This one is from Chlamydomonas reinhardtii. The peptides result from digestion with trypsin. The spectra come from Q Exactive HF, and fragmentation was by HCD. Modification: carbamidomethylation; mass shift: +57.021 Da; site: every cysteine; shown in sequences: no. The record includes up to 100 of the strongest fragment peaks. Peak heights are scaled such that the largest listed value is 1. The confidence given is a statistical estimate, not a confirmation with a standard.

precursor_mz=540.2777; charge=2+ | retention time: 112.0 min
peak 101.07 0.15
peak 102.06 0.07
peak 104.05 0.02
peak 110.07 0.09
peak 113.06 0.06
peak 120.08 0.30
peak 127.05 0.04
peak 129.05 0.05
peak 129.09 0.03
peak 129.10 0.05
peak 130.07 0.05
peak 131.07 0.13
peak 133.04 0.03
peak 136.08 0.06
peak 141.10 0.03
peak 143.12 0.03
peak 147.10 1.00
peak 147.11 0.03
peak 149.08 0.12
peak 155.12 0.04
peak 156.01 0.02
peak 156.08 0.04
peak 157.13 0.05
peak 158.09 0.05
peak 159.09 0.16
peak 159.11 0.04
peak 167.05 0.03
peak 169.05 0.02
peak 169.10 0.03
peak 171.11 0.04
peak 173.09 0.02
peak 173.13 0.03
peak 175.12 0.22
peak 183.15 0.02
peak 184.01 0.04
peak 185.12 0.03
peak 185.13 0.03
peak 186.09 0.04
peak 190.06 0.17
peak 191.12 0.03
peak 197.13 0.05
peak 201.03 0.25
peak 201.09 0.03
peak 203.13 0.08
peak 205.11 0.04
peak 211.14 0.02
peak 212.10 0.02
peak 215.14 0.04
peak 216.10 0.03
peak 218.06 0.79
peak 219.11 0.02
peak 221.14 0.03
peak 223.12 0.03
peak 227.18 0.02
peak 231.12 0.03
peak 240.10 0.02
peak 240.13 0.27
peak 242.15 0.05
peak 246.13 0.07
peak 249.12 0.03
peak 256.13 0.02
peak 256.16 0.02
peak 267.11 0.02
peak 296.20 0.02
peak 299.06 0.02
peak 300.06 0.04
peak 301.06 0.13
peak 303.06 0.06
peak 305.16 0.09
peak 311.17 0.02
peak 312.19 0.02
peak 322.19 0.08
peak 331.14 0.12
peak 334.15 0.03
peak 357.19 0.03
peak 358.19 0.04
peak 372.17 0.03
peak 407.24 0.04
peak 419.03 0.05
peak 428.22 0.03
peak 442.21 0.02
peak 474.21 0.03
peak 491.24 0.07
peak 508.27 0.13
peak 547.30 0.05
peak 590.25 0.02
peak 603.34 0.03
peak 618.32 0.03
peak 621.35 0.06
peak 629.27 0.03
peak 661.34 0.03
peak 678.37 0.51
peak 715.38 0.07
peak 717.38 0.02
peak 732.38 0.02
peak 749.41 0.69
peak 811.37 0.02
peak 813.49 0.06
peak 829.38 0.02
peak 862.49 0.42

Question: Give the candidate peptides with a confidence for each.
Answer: GCLAGLWFR, probability 99%

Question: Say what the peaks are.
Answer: imm F = 120.08; imm C(cam) = 133.04; internal GL-CO = 143.12; internal LA-CO = 157.13; y1-NH3 = 158.09; imm W = 159.09; internal GL = 171.11; y1 = 175.12; internal LA = 185.13; a2 = 190.06; b2 = 218.06; internal LAG = 242.15; y2-NH3 = 305.16; y2 = 322.19; b3 = 331.14; internal WF = 334.15; internal GLW = 357.19; y3-NH3 = 491.24; y3 = 508.27; y4-H2O = 603.34; y4 = 621.35; y5-NH3 = 661.34; y5 = 678.37; y6-NH3 = 732.38; y6 = 749.41; y7 = 862.49

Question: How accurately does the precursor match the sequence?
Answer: Since the calculated m/z is 540.2764, the error works out to +2.4 ppm.